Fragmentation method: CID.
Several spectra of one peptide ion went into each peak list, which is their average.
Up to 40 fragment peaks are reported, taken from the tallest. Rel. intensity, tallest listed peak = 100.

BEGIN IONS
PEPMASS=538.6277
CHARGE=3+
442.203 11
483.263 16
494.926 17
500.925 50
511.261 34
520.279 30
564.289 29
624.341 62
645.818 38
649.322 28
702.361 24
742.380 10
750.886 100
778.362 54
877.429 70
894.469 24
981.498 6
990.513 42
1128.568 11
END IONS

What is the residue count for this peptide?
The peptide is 13 residues long.

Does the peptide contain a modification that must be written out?
Negative.

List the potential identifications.
IPLYHIVEETFPR
Posterior probability: 0.99

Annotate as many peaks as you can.
520.279 → y4+
649.322 → y5+
778.362 → y6+
877.429 → y7+
990.513 → y8+
564.289 → y9++
645.818 → y10++
702.361 → y11++
750.886 → y12++
500.925 → y12+++
624.341 → b5+
742.380 → y12-NH3++
511.261 → int PLYH